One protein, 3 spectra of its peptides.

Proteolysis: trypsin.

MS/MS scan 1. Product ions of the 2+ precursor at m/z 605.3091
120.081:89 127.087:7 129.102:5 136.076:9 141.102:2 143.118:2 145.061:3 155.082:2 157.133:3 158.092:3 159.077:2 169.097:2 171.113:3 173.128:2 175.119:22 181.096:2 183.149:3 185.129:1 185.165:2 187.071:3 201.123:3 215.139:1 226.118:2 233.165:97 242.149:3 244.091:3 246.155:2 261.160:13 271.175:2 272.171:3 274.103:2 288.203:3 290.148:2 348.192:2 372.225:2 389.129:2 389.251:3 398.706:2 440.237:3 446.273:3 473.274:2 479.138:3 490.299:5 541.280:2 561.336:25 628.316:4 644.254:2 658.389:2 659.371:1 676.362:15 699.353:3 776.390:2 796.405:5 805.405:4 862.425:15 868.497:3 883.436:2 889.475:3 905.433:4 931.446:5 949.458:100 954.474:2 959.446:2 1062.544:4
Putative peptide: FISGEDATTLR
Match confidence: 99%
Identified fragments:
120.081: immonium F
145.061: internal-SG
158.092: y1-NH3+
159.077: internal-GE-CO
173.128: internal-IS-CO
175.119: y1+
187.071: internal-GE
201.123: internal-IS
215.139: internal-TL
233.165: a2+
261.160: b2+
271.175: y2-NH3+
274.103: internal-SGE
288.203: y2+
348.192: b3+
372.225: y3-NH3+
389.129: internal-SGED
389.251: y3+
473.274: y4-NH3+
490.299: y4+
561.336: y5+
676.362: y6+
805.405: y7+
862.425: y8+
931.446: y9-H2O+
949.458: y9+
1062.544: y10+

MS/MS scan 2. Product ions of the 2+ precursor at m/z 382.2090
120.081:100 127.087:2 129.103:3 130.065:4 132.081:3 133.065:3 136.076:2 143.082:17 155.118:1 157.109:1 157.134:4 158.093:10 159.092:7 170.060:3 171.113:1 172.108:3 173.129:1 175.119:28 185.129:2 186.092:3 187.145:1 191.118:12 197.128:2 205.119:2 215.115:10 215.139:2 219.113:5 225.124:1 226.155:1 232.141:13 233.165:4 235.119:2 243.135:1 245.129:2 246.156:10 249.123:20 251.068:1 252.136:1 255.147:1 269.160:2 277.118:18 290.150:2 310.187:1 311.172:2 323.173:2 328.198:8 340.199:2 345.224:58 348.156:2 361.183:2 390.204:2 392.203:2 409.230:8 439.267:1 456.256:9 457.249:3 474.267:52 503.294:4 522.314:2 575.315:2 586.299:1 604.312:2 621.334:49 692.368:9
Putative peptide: AAFELGR
Match confidence: 99%
Identified fragments:
120.081: immonium F
143.082: b2+
157.109: y1-H2O+
158.093: y1-NH3+
171.113: internal-LG
175.119: y1+
191.118: internal-AF-CO
215.115: y2-NH3+
215.139: internal-EL-CO
219.113: internal-AF
225.124: internal-EL-H2O
232.141: y2+
243.135: internal-EL
249.123: internal-FE-CO
277.118: internal-FE
290.150: b3+
311.172: y5++
328.198: y3-NH3+
345.224: y3+
348.156: internal-AFE
390.204: internal-FEL
456.256: y4-H2O+
474.267: y4+
604.312: y5-NH3+
621.334: y5+
692.368: y6+

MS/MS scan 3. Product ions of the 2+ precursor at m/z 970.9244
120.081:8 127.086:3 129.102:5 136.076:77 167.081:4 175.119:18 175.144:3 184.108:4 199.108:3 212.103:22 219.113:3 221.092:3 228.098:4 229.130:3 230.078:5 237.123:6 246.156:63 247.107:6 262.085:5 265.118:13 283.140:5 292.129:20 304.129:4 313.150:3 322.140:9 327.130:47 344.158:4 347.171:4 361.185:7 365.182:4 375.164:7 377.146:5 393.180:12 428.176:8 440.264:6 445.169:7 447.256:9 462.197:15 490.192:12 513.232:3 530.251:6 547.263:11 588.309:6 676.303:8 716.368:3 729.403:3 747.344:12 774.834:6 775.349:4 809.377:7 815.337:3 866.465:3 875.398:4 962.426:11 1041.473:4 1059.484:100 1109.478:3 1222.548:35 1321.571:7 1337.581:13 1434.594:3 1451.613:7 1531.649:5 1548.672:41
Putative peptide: AGYTPNDYPSQAEWDAR
Match confidence: 99%
Identified fragments:
136.076: immonium Y
175.119: y1+
184.108: internal-PN-CO
199.108: internal-TP
212.103: internal-PN
221.092: internal-GY
229.130: y2-NH3+
230.078: internal-ND
237.123: internal-YT-CO
246.156: y2+
247.107: internal-YT-H2O
265.118: internal-YT
292.129: b3+
304.129: internal-GYT-H2O
313.150: internal-TPN
322.140: internal-GYT
327.130: internal-PND
344.158: y3-NH3+
361.185: y3+
365.182: a4+
375.164: b4-H2O+
393.180: b4+
428.176: internal-TPND
490.192: internal-PNDY
513.232: internal-PSQAE
530.251: y9++
547.263: y4+
676.303: y5+
747.344: y6+
774.834: y13++
875.398: y7+
962.426: y8+
1041.473: y9-H2O+
1059.484: y9+
1222.548: y10+
1337.581: y11+
1434.594: y12-NH3+
1451.613: y12+
1531.649: y13-NH3+
1548.672: y13+

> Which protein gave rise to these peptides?
Glutathione synthetase (PTSG_00178, F2TVR1, Salpingoeca rosetta).

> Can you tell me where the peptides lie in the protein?
AAFELGR (77-83), AGYTPNDYPSQAEWDAR (351-367), FISGEDATTLR (404-414).

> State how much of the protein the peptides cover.
They cover 35 of 594 residues (6%).